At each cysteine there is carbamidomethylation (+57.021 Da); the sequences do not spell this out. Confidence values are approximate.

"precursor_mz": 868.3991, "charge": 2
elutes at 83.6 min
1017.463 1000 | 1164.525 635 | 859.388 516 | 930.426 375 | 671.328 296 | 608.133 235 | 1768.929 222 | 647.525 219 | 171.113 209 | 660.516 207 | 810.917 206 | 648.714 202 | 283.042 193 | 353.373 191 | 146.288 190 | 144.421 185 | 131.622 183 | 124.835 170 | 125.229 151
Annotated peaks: y7 671.328, y9 +MG 859.388, y10 +A 930.426, y11 +S 1017.463, y12 +F 1164.525, b2 +VA 171.113
Proposed peptides: {"VATNDAFSAMGGMGGPPR": "good, 90%"}
PTMs: none; Share of listed intensity explained: 54%; Stretches of unproven order: V1-A2, T3-A6, M10-G11, G12-R18

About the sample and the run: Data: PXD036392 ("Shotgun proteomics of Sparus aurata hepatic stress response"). In terms of species, the sample is from Sparus aurata. Label-free shotgun proteomics of gilthead seabream liver to characterise the hepatic stress response. Three separate trials (overcrowding, repeated net handling with air exposure, and hypoxia) each compared a control group with a challenged group in triplicate tanks, with two fish sampled per tank. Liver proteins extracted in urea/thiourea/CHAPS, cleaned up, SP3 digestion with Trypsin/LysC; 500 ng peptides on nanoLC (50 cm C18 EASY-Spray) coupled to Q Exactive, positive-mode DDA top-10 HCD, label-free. Conditions of this sample: material: liver; trial: hypoxia; time: 48 h. Proteins were subjected to digestion with trypsin. Acquisition was done on Q Exactive.